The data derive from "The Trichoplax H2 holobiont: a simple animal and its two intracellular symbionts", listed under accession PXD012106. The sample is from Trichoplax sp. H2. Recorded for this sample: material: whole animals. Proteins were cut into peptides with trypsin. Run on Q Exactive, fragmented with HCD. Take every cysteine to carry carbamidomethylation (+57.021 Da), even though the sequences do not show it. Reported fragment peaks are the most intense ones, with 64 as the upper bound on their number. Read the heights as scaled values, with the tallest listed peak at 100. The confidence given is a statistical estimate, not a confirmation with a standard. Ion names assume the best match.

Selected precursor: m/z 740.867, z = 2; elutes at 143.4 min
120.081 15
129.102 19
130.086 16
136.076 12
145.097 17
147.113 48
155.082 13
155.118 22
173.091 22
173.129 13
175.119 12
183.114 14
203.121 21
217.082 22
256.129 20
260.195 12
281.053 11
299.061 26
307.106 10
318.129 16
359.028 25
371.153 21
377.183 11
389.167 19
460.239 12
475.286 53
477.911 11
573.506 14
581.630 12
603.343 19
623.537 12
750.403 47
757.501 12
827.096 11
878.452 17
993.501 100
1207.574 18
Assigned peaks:
m/z 993.501: y8
m/z 475.286: y4
m/z 147.113: y1
m/z 750.403: y6
m/z 217.082: internal TD
m/z 173.091: b2
m/z 371.153: b4-H2O
m/z 256.129: b3-H2O
m/z 389.167: b4
m/z 603.343: y5
m/z 129.102: y1-H2O
m/z 1207.574: y10
m/z 145.097: a2
m/z 130.086: y1-NH3
m/z 318.129: internal TTD
m/z 120.081: immonium F
m/z 155.082: b2-H2O
m/z 260.195: y2
Peptide call: ATTDVDQFQSQLK
Match confidence: 99%
Chemical formula: C63H101N17O24; Calculated mass: 1479.7205 Da; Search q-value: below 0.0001; Protein: Uncharacterized protein (TRIADDRAFT_51365, B3RIT9); Location: 39-51; Order not fixed by the main ion series: A1-T2, D6-Q7, S10-Q11